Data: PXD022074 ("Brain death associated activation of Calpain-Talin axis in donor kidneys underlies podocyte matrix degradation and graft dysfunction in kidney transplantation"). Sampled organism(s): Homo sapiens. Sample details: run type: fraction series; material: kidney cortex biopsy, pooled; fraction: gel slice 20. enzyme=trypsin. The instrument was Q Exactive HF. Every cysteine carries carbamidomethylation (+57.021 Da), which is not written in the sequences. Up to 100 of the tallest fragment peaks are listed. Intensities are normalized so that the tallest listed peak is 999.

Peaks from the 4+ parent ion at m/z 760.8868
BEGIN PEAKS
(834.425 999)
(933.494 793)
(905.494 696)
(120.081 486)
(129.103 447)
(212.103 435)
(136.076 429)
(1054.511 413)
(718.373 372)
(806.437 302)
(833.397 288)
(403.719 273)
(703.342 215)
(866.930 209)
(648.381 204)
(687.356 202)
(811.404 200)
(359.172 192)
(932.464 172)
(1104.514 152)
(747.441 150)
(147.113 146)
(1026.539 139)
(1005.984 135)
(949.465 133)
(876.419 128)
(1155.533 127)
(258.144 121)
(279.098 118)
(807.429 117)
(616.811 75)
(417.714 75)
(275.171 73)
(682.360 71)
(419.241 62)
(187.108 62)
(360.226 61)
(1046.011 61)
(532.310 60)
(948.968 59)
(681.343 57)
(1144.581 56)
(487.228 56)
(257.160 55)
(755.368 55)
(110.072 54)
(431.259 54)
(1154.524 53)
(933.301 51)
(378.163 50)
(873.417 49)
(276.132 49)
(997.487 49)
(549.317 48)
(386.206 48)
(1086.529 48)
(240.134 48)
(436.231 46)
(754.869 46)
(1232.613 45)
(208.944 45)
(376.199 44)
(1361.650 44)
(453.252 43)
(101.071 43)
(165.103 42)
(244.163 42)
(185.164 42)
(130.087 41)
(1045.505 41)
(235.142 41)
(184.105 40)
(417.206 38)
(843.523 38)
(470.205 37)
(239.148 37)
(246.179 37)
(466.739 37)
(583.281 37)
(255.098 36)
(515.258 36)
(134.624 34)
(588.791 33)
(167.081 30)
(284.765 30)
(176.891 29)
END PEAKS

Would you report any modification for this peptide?
Yes, the peptide has deamidation on N21.

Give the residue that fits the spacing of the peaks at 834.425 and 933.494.
The peaks are 99.069 apart, matching valine (V) with residue mass 99.068.

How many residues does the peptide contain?
27 residues in total.

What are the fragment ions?
147.113 y1, 275.171 y2, 532.310 y4, 718.373 y6, 833.397 y7, 417.206 y7++, 932.464 y8, 466.739 y8++, 1104.514 y10, 1232.613 y11, 616.811 y11++, 1361.650 y12, 754.869 y13++, 811.404 y14++, 948.968 y16++, 1005.984 y17++, 1054.511 y18++, 703.342 y18+++, 419.241 b3, 687.356 b7, 834.425 b8, 417.714 b8++, 933.494 b9, 1144.581 b11, 129.103 y1-H2O, 130.087 y1-NH3, 257.160 y2-H2O, 258.144 y2-NH3, 386.206 y3-H2O, 866.930 y15-NH3++, 997.487 y17-NH3++, 1045.505 y18-H2O++, 1046.011 b19-H2O++, 235.142 a2, 905.494 a9, 212.103 internal PN, 276.132 internal FQ, 359.172 internal PNF, 487.228 internal PNFQ, 515.258 internal PGGGFV, 101.071 imm(Q), 120.081 imm(F), 136.076 imm(Y), 755.368 y13++ isotope, 949.465 y16++ isotope

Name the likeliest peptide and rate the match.
1. YVRPGGGFVPNFQLFEKGDVN[Deamidated]GEKEQK (prob. 99%)

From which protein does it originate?
Glutathione peroxidase 3 (GPX3, P22352), residues 121 to 147.

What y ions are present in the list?
y1, y2, y4, y6, y7, y8, y10, y11, y12, y13, y14, y16, y17 and y18.